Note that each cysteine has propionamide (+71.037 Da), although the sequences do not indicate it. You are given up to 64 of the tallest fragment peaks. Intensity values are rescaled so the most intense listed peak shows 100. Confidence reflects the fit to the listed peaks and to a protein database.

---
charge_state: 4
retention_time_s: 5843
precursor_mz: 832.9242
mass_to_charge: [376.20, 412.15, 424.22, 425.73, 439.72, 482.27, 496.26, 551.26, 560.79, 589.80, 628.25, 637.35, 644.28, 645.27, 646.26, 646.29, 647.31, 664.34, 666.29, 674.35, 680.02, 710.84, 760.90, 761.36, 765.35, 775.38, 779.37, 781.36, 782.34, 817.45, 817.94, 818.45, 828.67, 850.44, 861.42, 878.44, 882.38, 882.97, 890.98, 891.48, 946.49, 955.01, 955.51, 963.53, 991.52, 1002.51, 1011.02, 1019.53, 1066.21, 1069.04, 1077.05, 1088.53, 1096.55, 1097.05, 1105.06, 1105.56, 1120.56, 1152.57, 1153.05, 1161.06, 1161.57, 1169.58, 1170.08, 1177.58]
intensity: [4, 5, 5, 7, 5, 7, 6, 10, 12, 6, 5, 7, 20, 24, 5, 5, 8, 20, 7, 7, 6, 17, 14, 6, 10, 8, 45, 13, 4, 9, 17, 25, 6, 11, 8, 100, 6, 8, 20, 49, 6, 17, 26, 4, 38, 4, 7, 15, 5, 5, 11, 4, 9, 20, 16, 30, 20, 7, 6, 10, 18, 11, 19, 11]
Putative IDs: no confident match
Observed mass: 3327.668 Da

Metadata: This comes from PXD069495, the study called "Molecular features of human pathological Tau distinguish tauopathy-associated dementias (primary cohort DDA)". organism=Homo sapiens. Recorded for this sample: material: cerebral cortex; clinical group: chronic traumatic encephalopathy; extract: sarkosyl-insoluble fraction. Peptides were produced with trypsin as the protease. The instrument used was timsTOF Pro.